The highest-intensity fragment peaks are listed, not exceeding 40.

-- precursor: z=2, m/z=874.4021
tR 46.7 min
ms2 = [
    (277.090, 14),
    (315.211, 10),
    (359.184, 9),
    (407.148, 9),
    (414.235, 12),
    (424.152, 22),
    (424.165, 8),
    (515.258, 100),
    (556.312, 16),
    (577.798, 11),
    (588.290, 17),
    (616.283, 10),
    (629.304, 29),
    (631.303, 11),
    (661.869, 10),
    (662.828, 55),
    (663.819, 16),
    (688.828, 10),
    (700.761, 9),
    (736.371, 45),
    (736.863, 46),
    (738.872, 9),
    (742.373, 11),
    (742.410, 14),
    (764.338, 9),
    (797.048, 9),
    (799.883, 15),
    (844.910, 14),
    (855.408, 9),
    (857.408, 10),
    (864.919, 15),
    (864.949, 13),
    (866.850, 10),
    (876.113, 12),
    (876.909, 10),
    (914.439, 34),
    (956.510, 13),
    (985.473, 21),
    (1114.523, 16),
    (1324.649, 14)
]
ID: EM[Oxidation]FPIEAGDINPENR
P(correct): 99%
Calculated mass: 1746.7883 Da | Precursor error: +0.8 ppm | Intensity explained: 53% | Bond coverage: 9 of 14 | From protein: Neutrophil cytosol factor 1 (NCF1, O77774) | Species: Bos taurus
Explained peaks: 277.090 -> b2, 424.152 -> b3, 515.258 -> y4, 616.283 -> b5-H2O, 629.304 -> y5, 662.828 -> y12++, 736.371 -> y13++, 742.373 -> y6, 857.408 -> y7, 914.439 -> y8, 985.473 -> y9, 1114.523 -> y10, 1324.649 -> y12

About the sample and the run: Sample organism: Bos taurus. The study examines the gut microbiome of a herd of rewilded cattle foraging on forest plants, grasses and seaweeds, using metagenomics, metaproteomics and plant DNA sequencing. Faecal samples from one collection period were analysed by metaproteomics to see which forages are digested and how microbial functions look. Conditions of this sample: material: feces; setting: rewilded free-ranging herd, forest and coastal foraging; extract: microbial cell protein, in-gel tryptic digest. Digestion of the proteins employed trypsin. Spectra were acquired on timsTOF Pro.